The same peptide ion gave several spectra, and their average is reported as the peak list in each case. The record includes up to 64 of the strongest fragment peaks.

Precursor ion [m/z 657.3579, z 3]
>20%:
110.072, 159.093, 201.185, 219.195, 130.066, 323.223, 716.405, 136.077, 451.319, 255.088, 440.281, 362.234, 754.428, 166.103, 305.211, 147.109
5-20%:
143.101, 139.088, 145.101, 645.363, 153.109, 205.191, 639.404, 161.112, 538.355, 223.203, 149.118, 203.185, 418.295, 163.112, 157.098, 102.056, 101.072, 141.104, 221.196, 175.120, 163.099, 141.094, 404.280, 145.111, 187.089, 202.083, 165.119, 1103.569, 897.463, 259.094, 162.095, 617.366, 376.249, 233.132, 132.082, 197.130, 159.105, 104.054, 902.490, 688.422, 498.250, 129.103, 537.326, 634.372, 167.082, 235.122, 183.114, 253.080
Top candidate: (itraq8)-GPWAWSNIDTSK(itraq8)
Reliability: 0.99
Modified residues: an iTRAQ 8-plex tag on the N-terminus and an iTRAQ 8-plex tag on K12
Molecular formula: C76[13C]14H136N22[15N]2O25
Bond coverage: 9 of 11
Protein: Maltose/maltodextrin-binding periplasmic protein (malE, P0AEX9)
Protein positions: 254-265
Order not shown by the fragments: P2-W3, S6-N7
Matched peaks: y1 at 451.319 | y2 at 538.355 | y3 at 639.404 | y4 at 754.428 | b1 at 362.234 | b3 at 645.363 | b4 at 716.405 | b5 at 902.490 | b7 at 1103.569 | a3 at 617.366 | imm W at 159.093 | tag ion at 305.211

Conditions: The specimen is from Escherichia coli. Fragmented by HCD.